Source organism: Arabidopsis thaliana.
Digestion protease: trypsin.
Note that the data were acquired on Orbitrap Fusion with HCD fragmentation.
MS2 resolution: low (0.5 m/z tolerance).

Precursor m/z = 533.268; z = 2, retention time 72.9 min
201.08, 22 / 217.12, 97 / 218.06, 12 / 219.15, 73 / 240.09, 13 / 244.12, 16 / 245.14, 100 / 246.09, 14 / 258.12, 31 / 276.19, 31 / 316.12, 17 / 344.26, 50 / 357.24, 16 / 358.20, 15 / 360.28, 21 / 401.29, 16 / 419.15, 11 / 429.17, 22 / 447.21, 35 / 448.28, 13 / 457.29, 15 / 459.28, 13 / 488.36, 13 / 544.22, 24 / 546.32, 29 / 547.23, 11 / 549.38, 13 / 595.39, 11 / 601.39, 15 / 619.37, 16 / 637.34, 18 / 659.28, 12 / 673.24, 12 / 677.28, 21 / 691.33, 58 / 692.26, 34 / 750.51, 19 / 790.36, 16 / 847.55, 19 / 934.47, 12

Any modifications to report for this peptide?
None to report.

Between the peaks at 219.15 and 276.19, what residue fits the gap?
The match is glycine (G): gap 57.04, residue mass 57.02.

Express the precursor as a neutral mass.
It is 1064.521 Da, since (m/z − 1.00728) × 2 gives that value.

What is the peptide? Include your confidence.
IMSDPFVGSL
Probability correct: 99%

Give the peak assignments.
a2 217.12, y2 219.15, b2 245.14, y3-H2O 258.12, y3 276.19, y4-H2O 357.24, a4 419.15, b4-H2O 429.17, b4 447.21, b4 iso1 448.28, b5 544.22, y6-H2O 601.39, y6 619.37, b6-H2O 673.24, b6 691.33, b6 iso1 692.26, b7 790.36, b8 847.55, b9 934.47